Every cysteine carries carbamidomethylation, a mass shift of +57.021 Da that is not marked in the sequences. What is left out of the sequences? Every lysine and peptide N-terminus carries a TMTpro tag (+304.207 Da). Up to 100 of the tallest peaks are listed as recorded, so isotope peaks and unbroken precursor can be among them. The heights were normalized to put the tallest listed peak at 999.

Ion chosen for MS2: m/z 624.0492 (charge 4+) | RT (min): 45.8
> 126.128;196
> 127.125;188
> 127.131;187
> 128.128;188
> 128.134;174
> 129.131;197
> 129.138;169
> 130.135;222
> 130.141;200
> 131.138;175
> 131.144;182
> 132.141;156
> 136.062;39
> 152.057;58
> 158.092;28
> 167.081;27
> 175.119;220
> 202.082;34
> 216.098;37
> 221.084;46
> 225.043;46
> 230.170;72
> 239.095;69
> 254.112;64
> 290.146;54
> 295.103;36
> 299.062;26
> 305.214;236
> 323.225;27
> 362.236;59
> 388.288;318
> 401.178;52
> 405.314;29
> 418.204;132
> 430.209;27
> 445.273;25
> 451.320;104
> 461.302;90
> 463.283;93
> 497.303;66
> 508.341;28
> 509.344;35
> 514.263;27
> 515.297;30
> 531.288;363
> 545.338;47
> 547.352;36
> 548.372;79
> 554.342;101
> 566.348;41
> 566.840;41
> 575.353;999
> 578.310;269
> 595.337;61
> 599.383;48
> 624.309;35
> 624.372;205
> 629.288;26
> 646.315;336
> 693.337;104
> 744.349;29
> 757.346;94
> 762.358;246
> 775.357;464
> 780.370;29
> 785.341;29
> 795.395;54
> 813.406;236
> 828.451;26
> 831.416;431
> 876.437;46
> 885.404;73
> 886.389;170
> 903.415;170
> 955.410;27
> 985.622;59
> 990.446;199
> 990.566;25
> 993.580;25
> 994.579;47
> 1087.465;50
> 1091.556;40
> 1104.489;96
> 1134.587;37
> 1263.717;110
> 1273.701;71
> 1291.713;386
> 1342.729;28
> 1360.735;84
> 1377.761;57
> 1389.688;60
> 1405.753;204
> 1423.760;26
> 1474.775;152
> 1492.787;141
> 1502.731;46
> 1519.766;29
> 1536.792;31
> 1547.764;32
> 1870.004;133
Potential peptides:
1. GTDDS(+79.97)PKNSQEDLQDR	99%
Molecular formula: C86[13C]14H164N25[15N]4O42P | Explained intensity: 59% | Bonds covered: 14 of 15 | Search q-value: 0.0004
Interpreted peaks: 126.128 (tag reporter), 127.125 (tag reporter), 127.131 (tag reporter), 128.128 (tag reporter), 128.134 (tag reporter), 129.131 (tag reporter), 129.138 (tag reporter), 130.135 (tag reporter), 130.141 (tag reporter), 131.138 (tag reporter), 131.144 (tag reporter), 132.141 (tag reporter), 158.092 (y1-NH3), 175.119 (y1), 202.082 (int. NS), 216.098 (int. SQ), 290.146 (y2), 305.214 (whole tag), 362.236 (b1), 401.178 (y3-NH3), 418.204 (y3), 445.273 (b2-H2O), 463.283 (b2), 514.263 (y4-NH3), 531.288 (y4), 547.352 (int. KN), 578.310 (b3), 629.288 (y5-NH3), 646.315 (y5), 693.337 (b4), 757.346 (y6-H2O), 762.358 (b5-H3PO4), 775.357 (y6), 885.404 (y7-H2O), 886.389 (y7-NH3), 903.415 (y7), 990.446 (y8), 1087.465 (y9-NH3), 1104.489 (y9), 1291.713 (b7-H3PO4), 1389.688 (b7), 1405.753 (b8-H3PO4), 1492.787 (b9-H3PO4), 1519.766 (y10-NH3), 1536.792 (y10)

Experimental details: The material is from Mus musculus. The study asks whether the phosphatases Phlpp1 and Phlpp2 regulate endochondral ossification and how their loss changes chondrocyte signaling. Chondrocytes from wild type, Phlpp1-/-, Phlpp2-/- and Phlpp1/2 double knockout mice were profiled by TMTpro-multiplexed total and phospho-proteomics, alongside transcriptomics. The sample: material: chondrocytes; extract: phosphopeptide enriched (Fe-NTA); fraction: 07. Proteolytic enzyme: trypsin. The instrument used was Orbitrap Fusion Lumos.